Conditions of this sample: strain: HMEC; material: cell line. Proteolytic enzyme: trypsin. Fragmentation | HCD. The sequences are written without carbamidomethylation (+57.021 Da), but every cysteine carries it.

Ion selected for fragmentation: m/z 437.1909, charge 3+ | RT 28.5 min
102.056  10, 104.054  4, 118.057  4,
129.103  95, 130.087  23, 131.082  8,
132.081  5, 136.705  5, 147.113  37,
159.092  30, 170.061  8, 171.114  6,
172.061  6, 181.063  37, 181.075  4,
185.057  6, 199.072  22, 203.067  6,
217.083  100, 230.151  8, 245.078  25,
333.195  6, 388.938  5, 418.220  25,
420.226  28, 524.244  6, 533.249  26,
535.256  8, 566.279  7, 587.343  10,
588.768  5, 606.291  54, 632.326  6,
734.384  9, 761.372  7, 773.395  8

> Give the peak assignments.
y1 = 147.113; y2 = 333.195; y3 = 420.226; y4 = 535.256; y5 = 606.291; y6 = 734.384; y7^2 = 418.220; y9^2 = 533.249; b2 = 245.078; y1-18 = 129.103; y1-17 = 130.087; y9-18^2 = 524.244; y10-18^2 = 588.768; a2 = 217.083; internal DS-18 = 185.057; internal DS = 203.067; internal TK = 230.151; imm. E = 102.056; imm. W = 159.092

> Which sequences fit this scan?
{"DEDDTKADSWK": 0.99}

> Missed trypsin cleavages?
1 altogether: after K6.

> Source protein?
Mitochondrial dynamics protein MID49 (MIEF2, Q96C03), residues 59 to 69.

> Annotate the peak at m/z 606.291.
What appears at m/z 606.291 is y5, namely the last 5 residues (ADSWK), charge 1+.